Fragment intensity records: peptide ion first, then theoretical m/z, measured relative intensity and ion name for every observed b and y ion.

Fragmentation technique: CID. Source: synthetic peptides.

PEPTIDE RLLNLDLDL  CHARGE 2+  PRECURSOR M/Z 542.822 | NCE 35
ion 247.129: 42 "y2"
ion 270.192: 6 "b2"
ion 360.213: 8 "y3"
ion 383.277: 11 "b3"
ion 419.761: 25 "b7++"
ion 475.240: 20 "y4"
ion 477.274: 100 "b8++"
ion 497.319: 23 "b4"
ion 588.324: 8 "y5"
ion 610.404: 28 "b5"
ion 702.367: 5 "y6"
ion 725.430: 28 "b6"
ion 815.451: 5 "y7"
ion 838.515: 74 "b7"
ion 953.541: 61 "b8"

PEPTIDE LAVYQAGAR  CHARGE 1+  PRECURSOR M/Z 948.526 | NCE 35
ion 284.197: 13 "b3"
ion 303.178: 11 "y3"
ion 374.215: 47 "y4"
ion 447.260: 19 "b4"
ion 502.273: 68 "y5"
ion 575.319: 81 "b5"
ion 646.356: 100 "b6"
ion 665.337: 74 "y6"
ion 703.377: 73 "b7"
ion 764.405: 40 "y7"
ion 774.414: 94 "b8"
ion 835.442: 21 "y8"

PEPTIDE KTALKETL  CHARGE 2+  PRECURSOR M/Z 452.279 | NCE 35
ion 132.102: 3 "y1"
ion 230.150: 8 "b2"
ion 233.150: 16 "y2"
ion 301.187: 3 "b3"
ion 362.192: 5 "y3"
ion 386.732: 34 "b7++"
ion 414.271: 26 "b4"
ion 490.287: 11 "y4"
ion 542.366: 13 "b5"
ion 603.371: 13 "y5"
ion 671.409: 8 "b6"
ion 674.408: 45 "y6"
ion 772.456: 13 "b7"
ion 775.456: 100 "y7"

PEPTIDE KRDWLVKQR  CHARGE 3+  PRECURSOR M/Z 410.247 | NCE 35
ion 175.119: 10 "y1"
ion 200.619: 4 "b3++"
ion 216.140: 8 "y3++"
ion 265.674: 19 "y4++"
ion 285.203: 10 "b2"
ion 293.658: 4 "b4++"
ion 303.178: 42 "y2"
ion 322.216: 8 "y5++"
ion 350.200: 25 "b5++"
ion 400.230: 88 "b3"
ion 415.256: 27 "y6++"
ion 431.272: 100 "y3"
ion 463.782: 9 "b7++"
ion 472.769: 10 "y7++"
ion 527.811: 5 "b8++"
ion 530.341: 92 "y4"
ion 550.820: 4 "y8++"
ion 586.310: 8 "b4"
ion 643.425: 8 "y5"
ion 699.394: 14 "b5"
ion 798.462: 12 "b6"
ion 829.504: 1 "y6"